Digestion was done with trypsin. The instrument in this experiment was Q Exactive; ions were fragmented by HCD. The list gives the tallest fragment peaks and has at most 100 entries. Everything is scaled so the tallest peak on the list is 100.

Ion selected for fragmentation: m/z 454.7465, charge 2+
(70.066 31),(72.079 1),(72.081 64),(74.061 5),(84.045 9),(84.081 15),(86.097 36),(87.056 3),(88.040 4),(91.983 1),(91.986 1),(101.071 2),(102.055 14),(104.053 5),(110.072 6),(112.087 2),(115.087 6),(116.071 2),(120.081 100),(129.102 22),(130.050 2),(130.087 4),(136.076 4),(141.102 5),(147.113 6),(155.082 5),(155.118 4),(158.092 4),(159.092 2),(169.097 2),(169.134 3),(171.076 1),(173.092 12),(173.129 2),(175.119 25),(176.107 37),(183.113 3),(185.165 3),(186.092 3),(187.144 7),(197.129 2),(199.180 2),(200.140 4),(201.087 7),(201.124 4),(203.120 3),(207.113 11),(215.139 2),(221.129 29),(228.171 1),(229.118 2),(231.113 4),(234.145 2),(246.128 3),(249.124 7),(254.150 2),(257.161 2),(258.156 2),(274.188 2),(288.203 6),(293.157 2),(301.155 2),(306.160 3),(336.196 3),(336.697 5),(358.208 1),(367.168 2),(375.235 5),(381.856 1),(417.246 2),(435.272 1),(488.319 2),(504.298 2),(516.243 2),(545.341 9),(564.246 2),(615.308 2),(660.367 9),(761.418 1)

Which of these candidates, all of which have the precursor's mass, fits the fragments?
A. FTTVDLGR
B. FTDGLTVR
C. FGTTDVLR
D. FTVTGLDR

(B)
Matched b and y ion counts: 4 for A, 8 for B, 3 for C and 4 for D.

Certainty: very high
Peak annotations:
mz,ion
175.119,y1
274.188,y2
375.235,y3
488.319,y4
545.341,y5
660.367,y6
761.418,y7
249.124,b2
158.092,y1-NH3
257.161,y2-NH3
358.208,y3-NH3
231.113,b2-H2O
516.243,b5-H2O
221.129,a2
173.129,TV-CO internal
183.113,TV-H2O internal
187.144,LT-CO internal
197.129,LT-H2O internal
201.124,TV internal
215.139,LT internal
72.081,Imm-V
74.061,Imm-T
86.097,Imm-L/I
88.040,Imm-D
112.087,Imm-R-NH3
120.081,Imm-F